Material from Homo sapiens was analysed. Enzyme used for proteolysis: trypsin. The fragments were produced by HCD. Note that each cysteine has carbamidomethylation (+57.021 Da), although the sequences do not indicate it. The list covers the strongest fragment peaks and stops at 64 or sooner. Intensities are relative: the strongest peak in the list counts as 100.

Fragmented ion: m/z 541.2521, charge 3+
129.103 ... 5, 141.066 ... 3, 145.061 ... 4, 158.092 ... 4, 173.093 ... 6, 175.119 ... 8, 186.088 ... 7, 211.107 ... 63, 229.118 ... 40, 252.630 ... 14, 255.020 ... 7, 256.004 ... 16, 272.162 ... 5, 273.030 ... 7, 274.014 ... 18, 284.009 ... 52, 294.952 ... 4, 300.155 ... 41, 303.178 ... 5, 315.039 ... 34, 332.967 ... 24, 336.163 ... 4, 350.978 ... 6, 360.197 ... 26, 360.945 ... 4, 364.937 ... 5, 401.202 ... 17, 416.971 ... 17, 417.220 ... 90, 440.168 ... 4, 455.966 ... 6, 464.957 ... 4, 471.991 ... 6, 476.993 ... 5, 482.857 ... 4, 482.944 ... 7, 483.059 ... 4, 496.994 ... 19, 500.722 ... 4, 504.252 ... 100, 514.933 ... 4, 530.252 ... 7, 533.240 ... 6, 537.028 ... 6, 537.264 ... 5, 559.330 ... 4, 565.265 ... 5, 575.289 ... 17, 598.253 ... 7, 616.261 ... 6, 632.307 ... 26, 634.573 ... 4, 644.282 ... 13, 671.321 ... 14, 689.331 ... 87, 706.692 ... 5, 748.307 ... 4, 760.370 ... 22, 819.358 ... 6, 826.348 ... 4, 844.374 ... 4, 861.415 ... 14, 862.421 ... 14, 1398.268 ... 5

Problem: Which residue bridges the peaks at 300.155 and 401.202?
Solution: The step is 101.047; threonine (T) has residue mass 101.048 and matches it.

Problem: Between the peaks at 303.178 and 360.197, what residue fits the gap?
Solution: The observed gap, 57.019, agrees with the residue mass of glycine (G), 57.021.

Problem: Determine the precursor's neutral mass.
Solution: Multiplying (m/z − 1.00728) by 3 gives a neutral mass of 1620.734 Da.

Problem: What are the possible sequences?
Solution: [Acetyl]-SVATGSSETAGGASGGGAR
Certainty: secure

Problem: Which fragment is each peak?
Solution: [(145.061, "internal-GS"), (158.092, "y1-NH3"), (173.093, "internal-AT"), (175.119, "y1"), (186.088, "internal-AGG"), (211.107, "b2-H2O"), (229.118, "b2"), (252.630, "y6 2+"), (272.162, "a3"), (300.155, "b3"), (303.178, "y3"), (336.163, "y9-H2O 2+"), (360.197, "y4"), (401.202, "b4"), (417.220, "y5"), (504.252, "y6"), (575.289, "y7"), (632.307, "y8"), (671.321, "y9-H2O"), (689.331, "y9"), (760.370, "y10"), (844.374, "b9-H2O"), (861.415, "y11"), (862.421, "y11 isotope")]